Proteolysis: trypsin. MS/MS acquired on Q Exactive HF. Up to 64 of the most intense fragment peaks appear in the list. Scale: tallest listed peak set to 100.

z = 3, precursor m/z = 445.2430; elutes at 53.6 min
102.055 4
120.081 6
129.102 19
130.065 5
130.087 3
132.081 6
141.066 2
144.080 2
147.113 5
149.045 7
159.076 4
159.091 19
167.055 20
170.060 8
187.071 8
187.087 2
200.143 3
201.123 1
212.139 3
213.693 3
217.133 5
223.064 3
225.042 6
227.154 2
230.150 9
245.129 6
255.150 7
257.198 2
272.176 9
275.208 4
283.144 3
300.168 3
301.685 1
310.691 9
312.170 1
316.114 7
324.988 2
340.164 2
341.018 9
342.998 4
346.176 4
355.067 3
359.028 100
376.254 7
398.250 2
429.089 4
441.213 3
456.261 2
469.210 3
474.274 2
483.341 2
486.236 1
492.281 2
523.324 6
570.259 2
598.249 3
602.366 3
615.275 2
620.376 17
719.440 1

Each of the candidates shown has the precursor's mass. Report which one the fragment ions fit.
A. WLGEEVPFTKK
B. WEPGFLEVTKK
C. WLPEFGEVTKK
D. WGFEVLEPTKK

Option A: WLGEEVPFTKK. Matched b and y ions stand at 10 for A, 3 for B, 4 for C and 3 for D.

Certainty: very high, 99%
Fragment matches:
102.055 Imm-E
120.081 Imm-F
129.102 y1-18
130.087 y1-17
147.113 y1
159.091 Imm-W
257.198 y2-18
272.176 a2
275.208 y2
300.168 b2
301.685 y5-18^2
310.691 y5^2
316.114 internal-GEE
346.176 internal-PFT
376.254 y3
486.236 b4
523.324 y4
602.366 y5-18
615.275 b5
620.376 y5
719.440 y6